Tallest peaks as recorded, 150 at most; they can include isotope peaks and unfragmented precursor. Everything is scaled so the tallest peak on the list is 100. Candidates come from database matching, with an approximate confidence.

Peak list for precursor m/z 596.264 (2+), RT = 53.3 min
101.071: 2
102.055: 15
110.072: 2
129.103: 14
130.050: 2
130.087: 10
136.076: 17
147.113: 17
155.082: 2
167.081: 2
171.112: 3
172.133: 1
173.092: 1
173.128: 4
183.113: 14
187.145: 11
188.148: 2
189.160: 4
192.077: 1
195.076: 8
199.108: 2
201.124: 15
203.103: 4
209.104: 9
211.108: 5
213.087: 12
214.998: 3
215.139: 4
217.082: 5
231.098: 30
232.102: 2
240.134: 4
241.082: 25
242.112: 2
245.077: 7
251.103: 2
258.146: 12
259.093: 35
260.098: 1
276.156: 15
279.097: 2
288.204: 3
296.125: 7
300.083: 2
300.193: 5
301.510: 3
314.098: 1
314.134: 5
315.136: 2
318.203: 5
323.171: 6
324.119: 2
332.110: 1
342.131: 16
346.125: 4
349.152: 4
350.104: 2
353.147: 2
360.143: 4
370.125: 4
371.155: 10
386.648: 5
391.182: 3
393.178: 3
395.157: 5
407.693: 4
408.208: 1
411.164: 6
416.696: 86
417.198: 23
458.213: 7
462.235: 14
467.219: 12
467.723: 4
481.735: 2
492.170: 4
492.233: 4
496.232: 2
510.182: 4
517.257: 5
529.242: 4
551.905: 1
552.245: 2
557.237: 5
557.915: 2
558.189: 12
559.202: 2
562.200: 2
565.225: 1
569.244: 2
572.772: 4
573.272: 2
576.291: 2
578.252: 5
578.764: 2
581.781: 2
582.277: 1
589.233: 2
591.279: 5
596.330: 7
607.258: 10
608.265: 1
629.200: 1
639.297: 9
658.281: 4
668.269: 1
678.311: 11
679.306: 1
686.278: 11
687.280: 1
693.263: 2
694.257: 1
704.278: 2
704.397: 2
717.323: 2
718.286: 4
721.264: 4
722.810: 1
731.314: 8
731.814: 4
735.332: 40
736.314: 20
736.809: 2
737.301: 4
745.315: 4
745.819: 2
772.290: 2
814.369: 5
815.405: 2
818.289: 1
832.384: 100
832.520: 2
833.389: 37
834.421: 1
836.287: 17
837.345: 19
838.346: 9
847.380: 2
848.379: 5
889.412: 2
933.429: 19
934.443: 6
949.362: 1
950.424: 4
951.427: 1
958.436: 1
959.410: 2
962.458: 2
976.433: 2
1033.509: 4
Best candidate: EETPGSEWEK (prob. 99%)
PTMs: none | Observed mass: 1190.513 Da
Assigned peaks:
m/z 147.113: y1+
m/z 276.156: y2+
m/z 462.235: y3+
m/z 591.279: y4+
m/z 678.311: y5+
m/z 735.332: y6+
m/z 832.384: y7+
m/z 416.696: y7++
m/z 933.429: y8+
m/z 467.219: y8++
m/z 259.093: b2+
m/z 360.143: b3+
m/z 129.103: y1-H2O+
m/z 130.087: y1-NH3+
m/z 258.146: y2-H2O+
m/z 717.323: y6-H2O+
m/z 814.369: y7-H2O+
m/z 407.693: y7-H2O++
m/z 458.213: y8-H2O++
m/z 241.082: b2-H2O+
m/z 342.131: b3-H2O+
m/z 102.055: a1+
m/z 231.098: a2+
m/z 155.082: internal PG
m/z 171.112: internal TP-CO
m/z 199.108: internal TP
m/z 217.082: internal SE
m/z 242.112: internal PGS
m/z 371.155: internal PGSE
m/z 557.237: internal PGSEW
m/z 686.278: internal PGSEWE
m/z 232.102: a2+ isotope
m/z 260.098: b2+ isotope
m/z 417.198: y7++ isotope
m/z 467.723: y8++ isotope
m/z 687.280: internal PGSEWE isotope
m/z 833.389: y7+ isotope
Looks chimeric with: AHSDM(ox)YDITEDTDEK (3+, m/z 595.91): b2+ 209.104, y3+ 391.182, b4+ 411.164, y4+ 492.233, y5+ 607.258, b6+ 721.264, b7+ 836.287, y7+ 837.345

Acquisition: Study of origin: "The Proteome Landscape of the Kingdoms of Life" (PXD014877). The sample: organism: Gallus gallus; fraction: high-pH fraction 7. The digesting enzyme was trypsin. The instrument was Q Exactive, and the fragmentation method was HCD.